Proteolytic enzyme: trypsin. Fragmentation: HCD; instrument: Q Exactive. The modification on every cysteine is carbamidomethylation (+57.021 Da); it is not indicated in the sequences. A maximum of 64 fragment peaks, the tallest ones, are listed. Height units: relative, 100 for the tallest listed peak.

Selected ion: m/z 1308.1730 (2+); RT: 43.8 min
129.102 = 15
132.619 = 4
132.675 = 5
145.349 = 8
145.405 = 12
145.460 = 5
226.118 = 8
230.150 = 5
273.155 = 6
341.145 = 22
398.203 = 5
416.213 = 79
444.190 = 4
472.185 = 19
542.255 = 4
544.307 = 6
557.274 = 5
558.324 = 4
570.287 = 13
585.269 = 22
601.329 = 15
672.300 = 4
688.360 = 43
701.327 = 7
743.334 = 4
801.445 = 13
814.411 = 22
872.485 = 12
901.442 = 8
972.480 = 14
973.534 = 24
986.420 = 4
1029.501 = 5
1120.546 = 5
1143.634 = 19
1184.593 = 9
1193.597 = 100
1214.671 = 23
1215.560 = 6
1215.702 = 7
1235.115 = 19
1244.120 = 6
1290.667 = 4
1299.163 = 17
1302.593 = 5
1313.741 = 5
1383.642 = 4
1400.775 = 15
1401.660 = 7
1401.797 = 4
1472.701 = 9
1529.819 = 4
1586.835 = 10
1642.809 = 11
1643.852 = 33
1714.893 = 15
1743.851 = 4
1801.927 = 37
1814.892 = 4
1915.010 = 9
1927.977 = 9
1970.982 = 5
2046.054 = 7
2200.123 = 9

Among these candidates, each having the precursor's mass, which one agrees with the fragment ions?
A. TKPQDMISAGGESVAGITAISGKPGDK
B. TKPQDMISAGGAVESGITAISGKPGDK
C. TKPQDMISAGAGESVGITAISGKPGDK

A fits best.

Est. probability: 0.98
Fragment ions: 416.213 [y4] | 544.307 [y5] | 601.329 [y6] | 688.360 [y7] | 801.445 [y8] | 872.485 [y9] | 973.534 [y10] | 1143.634 [y12] | 1214.671 [y13] | 1313.741 [y14] | 1400.775 [y15] | 1529.819 [y16] | 1586.835 [y17] | 1643.852 [y18] | 1714.893 [y19] | 1801.927 [y20] | 1915.010 [y21] | 2046.054 [y22] | 1193.597 [y25^2] | 230.150 [b2] | 570.287 [b5] | 701.327 [b6] | 814.411 [b7] | 901.442 [b8] | 972.480 [b9] | 1029.501 [b10] | 1215.560 [b12] | 1302.593 [b13] | 1401.660 [b14] | 1472.701 [b15] | 1642.809 [b17] | 1743.851 [b18] | 1814.892 [b19] | 1927.977 [b20] | 2200.123 [b23] | 1235.115 [b26^2] | 129.102 [y1-H2O] | 398.203 [y4-H2O] | 1184.593 [y25-H2O^2] | 1383.642 [b14-H2O] | 1299.163 [parent-H2O^2] | 226.118 [internal-PQ] | 273.155 [internal-SGK] | 341.145 [internal-PQD] | 472.185 [internal-PQDM] | 585.269 [internal-PQDMI] | 672.300 [internal-PQDMIS]